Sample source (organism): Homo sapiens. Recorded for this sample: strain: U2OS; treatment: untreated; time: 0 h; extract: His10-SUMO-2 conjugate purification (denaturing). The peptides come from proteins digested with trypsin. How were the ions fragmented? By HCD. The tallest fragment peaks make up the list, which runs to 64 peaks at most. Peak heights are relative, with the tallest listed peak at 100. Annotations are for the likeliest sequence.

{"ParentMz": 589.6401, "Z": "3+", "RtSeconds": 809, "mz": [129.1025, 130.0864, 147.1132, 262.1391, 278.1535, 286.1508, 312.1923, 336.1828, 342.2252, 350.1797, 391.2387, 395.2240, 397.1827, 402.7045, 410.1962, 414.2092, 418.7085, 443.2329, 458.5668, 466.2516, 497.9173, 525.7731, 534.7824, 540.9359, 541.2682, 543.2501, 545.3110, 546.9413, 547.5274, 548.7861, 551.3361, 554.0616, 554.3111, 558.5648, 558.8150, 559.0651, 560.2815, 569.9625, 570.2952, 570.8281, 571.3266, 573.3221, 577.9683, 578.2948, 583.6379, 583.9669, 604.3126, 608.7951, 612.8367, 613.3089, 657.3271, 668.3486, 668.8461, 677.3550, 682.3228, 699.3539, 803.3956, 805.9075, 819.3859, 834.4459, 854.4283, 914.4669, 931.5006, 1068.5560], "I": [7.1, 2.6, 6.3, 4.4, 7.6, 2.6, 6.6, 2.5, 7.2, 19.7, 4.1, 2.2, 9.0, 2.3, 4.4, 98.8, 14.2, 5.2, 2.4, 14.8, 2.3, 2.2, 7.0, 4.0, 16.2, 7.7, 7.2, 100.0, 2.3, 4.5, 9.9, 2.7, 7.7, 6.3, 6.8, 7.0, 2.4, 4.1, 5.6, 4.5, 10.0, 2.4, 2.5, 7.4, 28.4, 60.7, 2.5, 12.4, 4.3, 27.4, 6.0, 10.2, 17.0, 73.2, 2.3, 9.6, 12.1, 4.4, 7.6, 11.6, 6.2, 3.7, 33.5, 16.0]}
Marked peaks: y1 +K 147.1132 | y3 +TF 395.2240 | y4 +R 551.3361 | y7 +PAD 834.4459 | y8 +P 931.5006 | y8++ 466.2516 | y9 +H 1068.5560 | y9++ 534.7824 | y10++ +R 612.8367 | y11++ +E 677.3550 | y14++ +AAD 805.9075 | b4 414.2092 | b5 +E 543.2501 | b6 +R 699.3539 | b6++ 350.1797 | b7++ +H 418.7085 | b11++ 608.7951 | y1-H2O 129.1025 | y1-NH3 130.0864 | y8-NH3 914.4669 | y9-H2O++ 525.7731 | y10-NH3++ 604.3126 | y11-H2O++ 668.3486 | y11-NH3++ 668.8461 | b4-NH3 397.1827 | b6-NH3 682.3228 | b7-NH3 819.3859 | b7-NH3++ 410.1962 | precursor-H2O+++ 583.6379 | precursor-NH3+++ 583.9669 | int ER 286.1508 | int PADRT 541.2682
Top candidate: RAADERHPPADRTFK
Estimated probability: 0.99
Other contenders: nothing close
PTMs: none; Molecular formula: C75H119N27O23; Backbone bonds with an ion: 9 of 14; Neutral mass: 1765.898 Da